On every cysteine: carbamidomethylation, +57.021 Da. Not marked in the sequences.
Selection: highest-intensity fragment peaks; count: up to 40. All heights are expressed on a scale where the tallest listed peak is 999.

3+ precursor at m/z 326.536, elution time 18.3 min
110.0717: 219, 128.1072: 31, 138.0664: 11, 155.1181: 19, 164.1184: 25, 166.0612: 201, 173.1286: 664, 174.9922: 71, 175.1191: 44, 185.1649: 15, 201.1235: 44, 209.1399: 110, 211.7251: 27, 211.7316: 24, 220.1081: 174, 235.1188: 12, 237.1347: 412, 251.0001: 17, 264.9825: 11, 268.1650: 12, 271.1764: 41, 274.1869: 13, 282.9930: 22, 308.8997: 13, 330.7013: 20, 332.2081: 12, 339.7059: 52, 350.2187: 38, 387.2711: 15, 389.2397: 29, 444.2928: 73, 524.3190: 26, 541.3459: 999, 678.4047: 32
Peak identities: 541.3459 (y5) | 173.1286 (a2) | 237.1347 (internal-VH) | 110.0717 (imm H) | 209.1399 (internal-VH-CO) | 444.2928 (y4) | 339.7059 (y6^2) | 201.1235 (b2) | 175.1191 (y1) | 271.1764 (y5^2) | 350.2187 (internal-LVH) | 678.4047 (y6) | 389.2397 (y7^2) | 524.3190 (y5-NH3) | 387.2711 (y3) | 274.1869 (y2) | 235.1188 (internal-HP) | 268.1650 (internal-PGL)
Proposed sequence: SLVHPGLVR (confidence 0.99)
Modified residues: none
Formula: C44H76N14O11
Monoisotopic mass: 976.5818 Da
Matched intensity: 80%
Bonds covered: 7 of 8
Protein match: POU domain, class 3, transcription factor 3 (POU3F3, P20264)
Protein positions: 253-261
Taxon: Homo sapiens
Observed mass: 976.586 Da

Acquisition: Sample: Homo sapiens. U2OS cells expressing lysine-deficient SUMO (K0-SUMO); SUMO-conjugated proteins purified, digested with Lys-C, SUMO-modified peptides enriched, measured unfractionated and in fractions F0-F6 on a Q Exactive HF. Experimental condition: strain: U2OS; material: cells; extract: SUMO-modified peptides enriched; method: Q Exactive HF, fractionated; fraction: fraction 5. MS/MS fragmentation: HCD.